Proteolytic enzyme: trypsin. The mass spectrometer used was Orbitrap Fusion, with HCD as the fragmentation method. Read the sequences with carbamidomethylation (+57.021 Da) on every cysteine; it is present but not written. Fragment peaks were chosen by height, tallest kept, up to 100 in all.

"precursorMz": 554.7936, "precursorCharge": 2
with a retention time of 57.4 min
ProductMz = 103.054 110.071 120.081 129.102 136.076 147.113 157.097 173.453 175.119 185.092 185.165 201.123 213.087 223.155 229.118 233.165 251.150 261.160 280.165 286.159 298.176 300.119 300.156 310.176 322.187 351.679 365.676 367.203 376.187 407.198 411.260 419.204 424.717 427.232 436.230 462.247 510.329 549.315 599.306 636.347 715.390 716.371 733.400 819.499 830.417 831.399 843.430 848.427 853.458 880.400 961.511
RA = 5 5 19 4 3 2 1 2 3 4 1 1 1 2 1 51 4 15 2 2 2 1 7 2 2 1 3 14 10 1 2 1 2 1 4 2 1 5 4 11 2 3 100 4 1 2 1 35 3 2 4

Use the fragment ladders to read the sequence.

Precursor m/z = 554.7936, charge = 2+, neutral mass = 1107.573 Da.

Here is the y series, read from the C-terminus and starting from water plus a proton (19.018):
y1 175.119: +156.101 = R
y2 322.187: +147.068 = F
y3 436.230: +114.043 = N
y4 549.315: +113.085 = L/I
y5 636.347: +87.032 = S
y6 733.400: +97.053 = P
y7 848.427: +115.027 = D
y8 961.511: +113.084 = L/I
Taking the last y ion from MH+ leaves 147.07 = F

Stepping through the b ions from the N-terminus, beginning from a proton (1.007):
b2 261.160: +260.153 = a gap that could be F + L/I
b3 376.187: +115.027 = D

The matched peptide is FLDPSLNFR, calculated mass 1107.571 Da. Caveat: nothing in these steps tells L from I.

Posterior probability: 99%
Matched peaks: y6 733.400; a2 233.165; y7 848.427; imm F 120.081; b2 261.160; y6++ 367.203; y5 636.347; b3 376.187; y4 549.315; y3 436.230; internal PS 185.092; y8 961.511; y1 175.119; y6-NH3 716.371; y6-H2O 715.390; internal PSL 298.176; y2 322.187; y7++ 424.717; internal PSL-H2O 280.165; y7-NH3 831.399; internal DP 213.087; internal LD 229.118; y3-NH3 419.204; internal SL 201.123; y7-H2O 830.417; internal DPS 300.119; internal PS-CO 157.097